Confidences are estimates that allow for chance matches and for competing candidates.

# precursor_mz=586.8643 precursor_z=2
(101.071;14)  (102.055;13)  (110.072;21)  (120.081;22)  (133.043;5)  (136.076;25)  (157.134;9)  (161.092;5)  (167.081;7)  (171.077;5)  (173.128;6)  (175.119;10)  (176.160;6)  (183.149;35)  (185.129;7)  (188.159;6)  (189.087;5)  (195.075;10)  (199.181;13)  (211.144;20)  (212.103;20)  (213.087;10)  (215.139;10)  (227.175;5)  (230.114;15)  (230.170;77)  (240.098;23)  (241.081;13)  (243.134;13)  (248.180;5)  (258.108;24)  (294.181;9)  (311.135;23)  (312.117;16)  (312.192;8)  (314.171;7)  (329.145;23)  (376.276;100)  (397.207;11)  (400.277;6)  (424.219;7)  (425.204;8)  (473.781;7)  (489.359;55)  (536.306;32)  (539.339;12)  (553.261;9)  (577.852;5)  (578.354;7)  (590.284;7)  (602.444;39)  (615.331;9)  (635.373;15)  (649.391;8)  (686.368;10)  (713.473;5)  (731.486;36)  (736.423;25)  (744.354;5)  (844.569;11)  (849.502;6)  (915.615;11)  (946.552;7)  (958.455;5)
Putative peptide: QEALELIK[+229.1629] [90%]
Mods: a TMT 6/10/11-plex tag on K8 | Precursor error: +10.7 ppm | Bonds covered: 6 of 7 | Precursor neutral mass: 1171.714 Da | Order not shown by the fragments: Q1-E2
Explained peaks: 101.071 = a1; 102.055 = imm(E); 157.134 = int AL-CO; 185.129 = int AL; 199.181 = int LI-CO; 215.139 = int LE-CO; 227.175 = int LI; 230.114 = a2; 230.170 = cleaved tag; 240.098 = b2-H2O; 241.081 = b2-NH3; 243.134 = int LE; 258.108 = b2; 311.135 = b3-H2O; 312.117 = b3-NH3; 314.171 = int EAL; 329.145 = b3; 376.276 = y1; 424.219 = b4-H2O; 425.204 = b4-NH3; 489.359 = y2; 553.261 = b5-H2O; 577.852 = prec-H2O++; 578.354 = prec-H2O++ isotope; 602.444 = y3; 713.473 = y4-H2O; 731.486 = y4; 844.569 = y5; 915.615 = y6

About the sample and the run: This sample is of Canis lupus familiaris origin. Sample conditions: material: cerebrospinal fluid. The proteins were cleaved with trypsin. Acquisition instrument: Q Exactive Plus.